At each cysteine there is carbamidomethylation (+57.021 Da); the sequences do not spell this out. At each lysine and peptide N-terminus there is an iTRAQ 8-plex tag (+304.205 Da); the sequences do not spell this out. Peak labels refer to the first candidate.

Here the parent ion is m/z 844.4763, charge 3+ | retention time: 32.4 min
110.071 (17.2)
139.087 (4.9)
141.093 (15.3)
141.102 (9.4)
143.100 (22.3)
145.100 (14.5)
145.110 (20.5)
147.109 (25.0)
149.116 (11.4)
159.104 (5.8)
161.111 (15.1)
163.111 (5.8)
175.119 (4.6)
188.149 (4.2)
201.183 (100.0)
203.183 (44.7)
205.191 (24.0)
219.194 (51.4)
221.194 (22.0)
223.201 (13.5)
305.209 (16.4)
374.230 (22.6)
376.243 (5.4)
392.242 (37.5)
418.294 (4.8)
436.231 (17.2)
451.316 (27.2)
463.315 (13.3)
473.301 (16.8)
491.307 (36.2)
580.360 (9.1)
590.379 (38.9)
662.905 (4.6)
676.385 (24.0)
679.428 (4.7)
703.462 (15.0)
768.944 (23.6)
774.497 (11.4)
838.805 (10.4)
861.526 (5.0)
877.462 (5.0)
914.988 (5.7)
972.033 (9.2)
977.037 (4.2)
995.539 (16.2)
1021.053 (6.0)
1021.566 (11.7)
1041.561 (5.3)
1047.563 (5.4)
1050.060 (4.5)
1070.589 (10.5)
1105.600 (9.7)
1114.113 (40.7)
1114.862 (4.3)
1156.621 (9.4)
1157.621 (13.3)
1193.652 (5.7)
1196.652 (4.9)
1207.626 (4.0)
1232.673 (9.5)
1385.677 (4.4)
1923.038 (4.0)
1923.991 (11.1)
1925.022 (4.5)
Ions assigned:
mz,ion
451.32,y1+ +K
580.36,y2+ +E
679.43,y3+ +V
995.54,y6+ +GCV
1207.63,y8+ +PD
914.99,y14++
1021.05,y16++ +VL
1070.59,y17++ +V
392.24,b1+ +S
491.31,b2+ +V
590.38,b3+ +V
703.46,b4+ +L
774.50,b5+ +A
861.53,b6+ +S
662.91,b10++
768.94,b12++ +PD
877.46,b14++ +GC
1925.02,y15-NH3+
473.30,b2-H2O+
463.32,a2+
838.81,precursor-NH3+++
110.07,immonium H
305.21,tag ion
Ranking: {"SVVLASHLGRPDGCVVEK": "high, 99%"}
PTMs: only the fixed ones
Formula: C96[13C]14H187N31[15N]2O32S
Precursor error: -3.2 ppm
Explained intensity: 34%
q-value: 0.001
Observed mass: 2530.407 Da

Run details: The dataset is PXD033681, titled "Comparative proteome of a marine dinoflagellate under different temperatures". organism=Prorocentrum donghaiense. The study asks how temperature changes the proteome of the marine dinoflagellate Prorocentrum donghaiense. Cultures were acclimated semi-continuously at 19, 22, 25 and 28 °C, and two biological replicates per temperature were combined in one iTRAQ 8-plex set that was fractionated before LC-MS/MS. Recorded for this sample: material: cells; medium: K medium in filtered seawater (30 psu); itraq mix: 19, 22, 25 and 28 °C, two biological replicates each. Digestion was done with trypsin. Fragmentation was carried out by HCD, with Q Exactive as the instrument.